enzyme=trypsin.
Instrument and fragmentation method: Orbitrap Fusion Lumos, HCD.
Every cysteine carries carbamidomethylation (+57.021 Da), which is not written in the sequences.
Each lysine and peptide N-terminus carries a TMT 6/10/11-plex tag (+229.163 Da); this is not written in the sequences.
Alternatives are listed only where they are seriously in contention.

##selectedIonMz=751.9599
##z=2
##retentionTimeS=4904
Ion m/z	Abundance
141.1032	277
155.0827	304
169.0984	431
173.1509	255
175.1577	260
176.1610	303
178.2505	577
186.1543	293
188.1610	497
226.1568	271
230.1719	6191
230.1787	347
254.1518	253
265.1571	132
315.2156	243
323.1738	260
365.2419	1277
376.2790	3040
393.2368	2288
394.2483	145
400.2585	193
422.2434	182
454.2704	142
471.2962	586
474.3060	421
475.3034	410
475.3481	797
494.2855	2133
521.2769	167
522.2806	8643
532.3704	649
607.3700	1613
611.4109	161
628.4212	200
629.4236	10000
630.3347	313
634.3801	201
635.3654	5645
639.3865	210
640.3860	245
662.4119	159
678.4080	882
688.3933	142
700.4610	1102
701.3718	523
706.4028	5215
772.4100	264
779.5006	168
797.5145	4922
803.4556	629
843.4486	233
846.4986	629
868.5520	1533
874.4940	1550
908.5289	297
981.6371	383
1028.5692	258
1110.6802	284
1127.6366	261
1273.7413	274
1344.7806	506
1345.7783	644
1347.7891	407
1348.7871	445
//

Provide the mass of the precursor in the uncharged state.
From (m/z − 1.00728) × 2 we get 1501.905 Da.

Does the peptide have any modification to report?
No, none to report.

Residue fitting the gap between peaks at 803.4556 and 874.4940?
Observed 71.0384, residue mass 71.0371, matched to alanine (A).

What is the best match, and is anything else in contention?
YELAPAPGVK
Match confidence: 99%
Alternative assignments: none found

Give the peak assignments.
141.1032 (AP-CO internal), 155.0827 (PG internal), 169.0984 (AP internal), 230.1719 (tag ion), 254.1518 (PGV internal), 323.1738 (PAPG internal), 365.2419 (a1), 376.2790 (y1), 393.2368 (b1), 422.2434 (PAPGV internal), 475.3481 (y2), 494.2855 (a2), 522.2806 (b2), 532.3704 (y3), 607.3700 (a3), 611.4109 (y4-H2O), 629.4236 (y4), 635.3654 (b3), 678.4080 (a4), 688.3933 (b4-H2O), 700.4610 (y5), 706.4028 (b4), 797.5145 (y6), 803.4556 (b5), 846.4986 (a6), 868.5520 (y7), 874.4940 (b6), 981.6371 (y8), 1028.5692 (b8), 1110.6802 (y9), 1127.6366 (b9)